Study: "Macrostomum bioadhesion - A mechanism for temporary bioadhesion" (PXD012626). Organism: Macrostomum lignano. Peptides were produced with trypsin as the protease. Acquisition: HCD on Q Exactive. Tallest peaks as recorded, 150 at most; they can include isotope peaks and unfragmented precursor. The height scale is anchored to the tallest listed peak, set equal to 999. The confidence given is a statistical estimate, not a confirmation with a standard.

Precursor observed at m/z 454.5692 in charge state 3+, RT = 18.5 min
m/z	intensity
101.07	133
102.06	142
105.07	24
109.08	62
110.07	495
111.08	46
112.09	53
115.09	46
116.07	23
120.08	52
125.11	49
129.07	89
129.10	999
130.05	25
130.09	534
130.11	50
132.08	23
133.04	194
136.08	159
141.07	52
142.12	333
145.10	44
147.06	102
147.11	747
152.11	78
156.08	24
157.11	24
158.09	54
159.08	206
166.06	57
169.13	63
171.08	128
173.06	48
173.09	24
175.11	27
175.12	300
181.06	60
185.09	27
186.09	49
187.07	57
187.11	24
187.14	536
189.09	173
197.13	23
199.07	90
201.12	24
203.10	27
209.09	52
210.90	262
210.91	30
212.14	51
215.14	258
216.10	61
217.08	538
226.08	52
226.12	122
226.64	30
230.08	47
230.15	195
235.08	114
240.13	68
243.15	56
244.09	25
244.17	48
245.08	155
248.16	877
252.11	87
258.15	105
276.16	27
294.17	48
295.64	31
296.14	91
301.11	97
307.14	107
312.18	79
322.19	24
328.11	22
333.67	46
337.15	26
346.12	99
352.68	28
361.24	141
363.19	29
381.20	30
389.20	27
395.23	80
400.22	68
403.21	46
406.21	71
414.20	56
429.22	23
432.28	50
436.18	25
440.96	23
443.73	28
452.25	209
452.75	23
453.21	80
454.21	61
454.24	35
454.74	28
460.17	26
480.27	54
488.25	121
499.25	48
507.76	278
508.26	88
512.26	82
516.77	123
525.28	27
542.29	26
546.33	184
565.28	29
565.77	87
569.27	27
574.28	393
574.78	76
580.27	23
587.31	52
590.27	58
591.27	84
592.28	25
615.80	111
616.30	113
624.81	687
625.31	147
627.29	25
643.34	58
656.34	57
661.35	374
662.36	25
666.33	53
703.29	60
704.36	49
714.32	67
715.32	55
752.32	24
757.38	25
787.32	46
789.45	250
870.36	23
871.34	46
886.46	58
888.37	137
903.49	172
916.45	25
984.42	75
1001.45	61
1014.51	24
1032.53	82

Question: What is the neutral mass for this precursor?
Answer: 1360.686 Da [(m/z − 1.00728) × 3].

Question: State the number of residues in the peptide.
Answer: It has 12 residues.

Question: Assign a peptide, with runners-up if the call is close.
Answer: ITDENKDNALTK
Assignment confidence: confident

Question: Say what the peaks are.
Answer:
147.11 → y1
248.16 → y2
361.24 → y3
432.28 → y4
546.33 → y5
661.35 → y6
789.45 → y7
395.23 → y7 2+
903.49 → y8
452.25 → y8 2+
1032.53 → y9
516.77 → y9 2+
574.28 → y10 2+
624.81 → y11 2+
215.14 → b2
1001.45 → b9
129.10 → y1-H2O
130.09 → y1-NH3
230.15 → y2-H2O
116.07 → y2-NH3 2+
643.34 → y6-H2O
886.46 → y8-NH3
443.73 → y8-NH3 2+
507.76 → y9-H2O 2+
508.26 → y9-NH3 2+
565.28 → y10-H2O 2+
565.77 → y10-NH3 2+
615.80 → y11-H2O 2+
616.30 → y11-NH3 2+
197.13 → b2-H2O
984.42 → b9-NH3
187.14 → a2
158.09 → int(NA-CO)
186.09 → int(NA)
189.09 → int(TD-CO)
199.07 → int(TD-H2O)
216.10 → int(EN-CO)
217.08 → int(TD)
226.08 → int(EN-H2O)
230.08 → int(DN)
243.15 → int(NK)
244.09 → int(EN)
245.08 → int(DE)
301.11 → int(DNA)
328.11 → int(TDE-H2O)
346.12 → int(TDE)
400.22 → int(NALT)
414.20 → int(DNAL)
460.17 → int(TDEN)
102.06 → imm. E
130.11 → y1-H2O isotope
452.75 → y8 2+ isotope
574.78 → y10 2+ isotope
625.31 → y11 2+ isotope
662.36 → y6 isotope

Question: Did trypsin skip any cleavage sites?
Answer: The enzyme failed to cut after K6, giving a count of 1.

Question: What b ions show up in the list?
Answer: b2 and b9.

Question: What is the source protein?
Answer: Reticulocalbin-3 (A0A1I8IIN6), residues 348 to 359; the same sequence is also encoded elsewhere (other genes: 2).